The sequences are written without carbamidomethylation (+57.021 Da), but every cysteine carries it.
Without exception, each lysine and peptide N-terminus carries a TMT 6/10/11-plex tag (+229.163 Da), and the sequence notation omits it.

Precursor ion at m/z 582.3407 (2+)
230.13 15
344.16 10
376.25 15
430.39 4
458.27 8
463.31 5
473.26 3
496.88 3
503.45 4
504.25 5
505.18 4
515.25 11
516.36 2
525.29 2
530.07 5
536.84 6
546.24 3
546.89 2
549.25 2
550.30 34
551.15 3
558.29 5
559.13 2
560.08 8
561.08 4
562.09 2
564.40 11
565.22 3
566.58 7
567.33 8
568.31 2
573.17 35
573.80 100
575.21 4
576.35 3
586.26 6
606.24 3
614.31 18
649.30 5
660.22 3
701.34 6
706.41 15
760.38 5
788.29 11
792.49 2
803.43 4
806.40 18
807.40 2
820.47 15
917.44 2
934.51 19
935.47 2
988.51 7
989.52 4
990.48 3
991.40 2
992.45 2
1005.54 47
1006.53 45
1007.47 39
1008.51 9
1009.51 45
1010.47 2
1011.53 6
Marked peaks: y1 +K 376.25 | y2 +S 463.31 | y3 +S 550.30 | y4 +V 649.30 | y5 +G 706.41 | y6 +N 820.47 | b1 +N 344.16 | b2 +N 458.27 | b3 +G 515.25 | b4 +V 614.31 | b5 +S 701.34 | b6 +S 788.29 | y6-NH3 803.43 | a6 760.38 | precursor-H2O²⁺ 573.80 | b3 M+1 516.36 | y3 M+1 551.15
Match: NNGVSSK
Confidence in the match: 0.99
PTMs: only the fixed ones
Calculated monoisotopic mass: 1162.6712 Da
Intensity explained: 39%
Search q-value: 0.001
Observed mass: 1162.667 Da

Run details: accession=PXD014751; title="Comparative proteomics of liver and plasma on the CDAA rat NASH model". The specimen is from Rattus norvegicus. Enzymatic digestion was performed using trypsin. MS2 spectra: CID, acquired on Orbitrap Fusion Lumos. Low-resolution MS/MS; allow 0.5 m/z on fragment masses.